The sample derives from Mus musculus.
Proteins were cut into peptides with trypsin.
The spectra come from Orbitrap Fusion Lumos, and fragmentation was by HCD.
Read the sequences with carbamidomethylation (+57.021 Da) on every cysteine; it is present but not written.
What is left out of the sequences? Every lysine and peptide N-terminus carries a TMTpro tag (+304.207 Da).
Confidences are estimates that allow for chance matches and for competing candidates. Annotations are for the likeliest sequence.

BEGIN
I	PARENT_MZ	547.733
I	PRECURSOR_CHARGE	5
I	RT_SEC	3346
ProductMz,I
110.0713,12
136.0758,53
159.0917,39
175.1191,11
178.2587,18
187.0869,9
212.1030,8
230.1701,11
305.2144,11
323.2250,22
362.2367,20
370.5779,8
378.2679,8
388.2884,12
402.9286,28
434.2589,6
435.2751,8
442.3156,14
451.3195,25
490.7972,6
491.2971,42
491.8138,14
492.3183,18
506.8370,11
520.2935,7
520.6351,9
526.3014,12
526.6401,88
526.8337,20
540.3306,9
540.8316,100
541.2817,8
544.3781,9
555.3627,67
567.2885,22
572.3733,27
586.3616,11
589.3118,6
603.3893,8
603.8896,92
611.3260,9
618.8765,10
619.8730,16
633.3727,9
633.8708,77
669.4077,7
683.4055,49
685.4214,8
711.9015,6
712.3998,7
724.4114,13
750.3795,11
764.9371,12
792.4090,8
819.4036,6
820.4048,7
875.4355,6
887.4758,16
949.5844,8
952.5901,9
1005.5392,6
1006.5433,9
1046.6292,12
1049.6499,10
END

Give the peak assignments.
* 451.3195 = y1
* 442.3156 = y2^2
* 506.8370 = y3^2
* 555.3627 = y4^2
* 370.5779 = y4^3
* 603.8896 = y5^2
* 402.9286 = y5^3
* 685.4214 = y6^2
* 434.2589 = b1
* 491.2971 = b3^2
* 540.8316 = b4^2
* 633.8708 = b5^2
* 683.4055 = b6^2
* 764.9371 = b7^2
* 136.0758 = Y immonium
* 159.0917 = W immonium
* 305.2144 = whole tag

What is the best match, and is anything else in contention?
EDKVWVYPPEKK, probability 0.99

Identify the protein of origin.
Hemopexin (Hpx, Q91X72), residues 112 to 123 (other genes whose proteins hold it: 1).

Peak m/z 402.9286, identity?
m/z 402.9286, ion y5^3, the last 5 residues (PPEKK), charge 3+.